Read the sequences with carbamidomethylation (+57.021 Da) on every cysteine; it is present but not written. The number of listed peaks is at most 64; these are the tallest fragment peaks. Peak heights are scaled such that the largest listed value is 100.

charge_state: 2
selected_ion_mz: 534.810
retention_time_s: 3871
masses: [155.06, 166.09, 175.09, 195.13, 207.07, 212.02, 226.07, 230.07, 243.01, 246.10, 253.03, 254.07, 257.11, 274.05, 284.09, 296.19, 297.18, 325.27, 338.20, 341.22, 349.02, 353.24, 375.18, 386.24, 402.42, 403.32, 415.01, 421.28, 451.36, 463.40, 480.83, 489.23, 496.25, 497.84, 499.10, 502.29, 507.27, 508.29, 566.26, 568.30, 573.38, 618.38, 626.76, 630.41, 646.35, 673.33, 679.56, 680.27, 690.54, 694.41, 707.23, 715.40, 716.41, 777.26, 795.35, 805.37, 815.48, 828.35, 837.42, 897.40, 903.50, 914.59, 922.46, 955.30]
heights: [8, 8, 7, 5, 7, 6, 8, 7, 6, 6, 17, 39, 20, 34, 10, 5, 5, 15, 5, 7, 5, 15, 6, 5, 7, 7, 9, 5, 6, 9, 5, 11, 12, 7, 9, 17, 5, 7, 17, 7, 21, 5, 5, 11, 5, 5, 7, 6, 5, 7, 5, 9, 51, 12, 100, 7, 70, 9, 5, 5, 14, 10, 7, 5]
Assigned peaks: 502.29 -> y4; 573.38 -> y5; 716.41 -> y6; 815.48 -> y7; 914.59 -> y8; 155.06 -> b2; 254.07 -> b3; 353.24 -> b4; 496.25 -> b5; 922.46 -> b9; 257.11 -> y2-H2O; 226.07 -> a3; 325.27 -> a4
Match: PGVVE[Methyl]ANLQK
Confidence: 0.90
PTMs: methylation on E5 | Formula: C47H81N13O15 | Monoisotopic mass: 1067.5975 Da | Matched intensity: 37% | Backbone bonds with an ion: 6 of 9 | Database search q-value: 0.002

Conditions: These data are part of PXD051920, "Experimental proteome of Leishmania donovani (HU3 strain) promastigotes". Species of origin: Leishmania donovani. Sample details: strain: HU3; material: promastigote cells; time: mid-logarithmic growth phase; medium: RPMI with 10% fetal bovine serum and hemin. Proteins were digested with trypsin. Spectrometer: LTQ Orbitrap Velos. Low-resolution MS/MS; allow 0.5 m/z on fragment masses.